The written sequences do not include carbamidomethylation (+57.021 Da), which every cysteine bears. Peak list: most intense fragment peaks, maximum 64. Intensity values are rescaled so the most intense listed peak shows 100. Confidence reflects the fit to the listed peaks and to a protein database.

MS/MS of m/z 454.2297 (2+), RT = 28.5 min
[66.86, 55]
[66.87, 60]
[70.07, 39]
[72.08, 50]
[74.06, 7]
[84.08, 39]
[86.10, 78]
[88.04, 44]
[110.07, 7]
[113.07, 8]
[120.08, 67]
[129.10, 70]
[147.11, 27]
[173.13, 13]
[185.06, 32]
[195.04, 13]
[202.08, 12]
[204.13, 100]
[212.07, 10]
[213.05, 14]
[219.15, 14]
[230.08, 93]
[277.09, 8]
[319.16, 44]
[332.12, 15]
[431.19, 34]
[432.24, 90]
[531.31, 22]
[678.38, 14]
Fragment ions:
- 147.11: y1 +K
- 204.13: y2 +G
- 319.16: y3 +D
- 432.24: y4 +L
- 531.31: y5 +V
- 678.38: y6 +F
- 230.08: b2 +DN
- 129.10: y1-H2O
- 212.07: b2-H2O
- 213.05: b2-NH3
- 88.04: a1
- 202.08: a2
- 72.08: imm V
- 84.08: imm K-NH3
- 86.10: imm L/I
- 120.08: imm F
Best match: DNFVLDGK
Estimated confidence: very high
Next best: none
Precursor mass error: +0.2 ppm; Explained intensity: 72%; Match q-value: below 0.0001; Organism: Caulobacter vibrioides; Observed mass: 906.445 Da; Order not fixed by the main ion series: D1-N2

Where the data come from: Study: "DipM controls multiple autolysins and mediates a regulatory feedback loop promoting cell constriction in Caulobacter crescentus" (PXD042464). Organism(s): Caulobacter vibrioides. Recorded for this sample: strain: NA1000 derivative; material: cells; extract: anti-FLAG co-immunoprecipitation after formaldehyde crosslinking. Protease for the digest: trypsin. Fragment spectra were generated by HCD and measured on Q Exactive Plus.